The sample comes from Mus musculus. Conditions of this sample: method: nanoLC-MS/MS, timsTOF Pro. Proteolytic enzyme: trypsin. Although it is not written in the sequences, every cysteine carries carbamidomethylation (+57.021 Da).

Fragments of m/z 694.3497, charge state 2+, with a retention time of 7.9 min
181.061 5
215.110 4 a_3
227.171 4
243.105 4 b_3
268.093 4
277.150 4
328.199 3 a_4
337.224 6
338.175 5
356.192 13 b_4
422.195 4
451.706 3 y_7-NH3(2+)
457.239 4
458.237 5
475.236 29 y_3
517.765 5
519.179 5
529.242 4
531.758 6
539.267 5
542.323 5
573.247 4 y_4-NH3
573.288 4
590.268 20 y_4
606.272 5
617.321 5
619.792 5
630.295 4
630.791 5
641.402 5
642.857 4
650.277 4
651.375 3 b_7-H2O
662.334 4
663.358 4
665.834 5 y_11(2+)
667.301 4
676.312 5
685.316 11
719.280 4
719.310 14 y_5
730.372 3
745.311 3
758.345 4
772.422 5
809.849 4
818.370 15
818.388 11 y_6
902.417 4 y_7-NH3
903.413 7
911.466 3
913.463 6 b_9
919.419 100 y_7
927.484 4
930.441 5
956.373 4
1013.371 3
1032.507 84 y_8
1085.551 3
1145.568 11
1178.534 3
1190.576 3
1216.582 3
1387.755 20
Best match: GGQIITVEDHYR (prob. 0.99)
Theoretical neutral mass: 1386.6892 Da | Precursor error: -3.1 ppm | Backbone bonds with an ion: 8 of 11 | Protein match: Transketolase-like protein 2 (Tktl2, Q9D4D4) | Protein positions: 558-569 | Taxon: Mus musculus | Peptide ends: one end was not made by the enzyme | Residues the ladder does not order: G2-Q3, H10-R12